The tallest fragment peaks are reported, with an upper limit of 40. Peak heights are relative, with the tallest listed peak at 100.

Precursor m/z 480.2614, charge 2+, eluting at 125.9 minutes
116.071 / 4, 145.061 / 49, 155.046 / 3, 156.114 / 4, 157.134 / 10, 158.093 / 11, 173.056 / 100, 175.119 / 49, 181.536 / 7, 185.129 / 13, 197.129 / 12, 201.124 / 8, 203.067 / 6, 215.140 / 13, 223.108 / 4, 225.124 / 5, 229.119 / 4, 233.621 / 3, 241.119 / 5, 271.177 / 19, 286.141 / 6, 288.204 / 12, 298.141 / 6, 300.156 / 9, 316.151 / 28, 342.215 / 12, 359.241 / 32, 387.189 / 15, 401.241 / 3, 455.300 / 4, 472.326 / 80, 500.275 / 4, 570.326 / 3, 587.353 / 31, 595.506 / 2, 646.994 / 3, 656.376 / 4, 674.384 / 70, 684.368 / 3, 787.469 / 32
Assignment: (+42.01)-SVSALSPTR, confident, 99%
Mods: acetylation on the N-terminus
Chemical formula: C40H70N12O15
Monoisotopic mass: 958.5084 Da
Precursor mass error: -0.1 ppm
Explained intensity: 18%
Cleavages seen: 5 of 8
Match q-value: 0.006
Residues whose order the peaks leave open: S1-V2, S6-T8
Fragment annotation: y1 at 175.119; b2 at 229.119; b3 at 316.151; b4 at 387.189; b5 at 500.275; y1-NH3 at 158.093; b3-H2O at 298.141; a2 at 201.124

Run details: The origin of the sample is Mus musculus. Cortex synaptic (Triton-insoluble) fraction; urea/thiourea extraction, barocycler trypsin digestion, TMTpro 16plex labelling, high-pH reversed-phase fractionation with concatenation; nanoLC C18 on Orbitrap Eclipse with FAIMS (CV -45/-60/-75), HCD MS2. Sample details: strain: Ts65Dn x B6C3F1 offspring; material: cerebral cortex synaptic fraction; extract: Triton-insoluble synaptic fraction. Protease used: trypsin.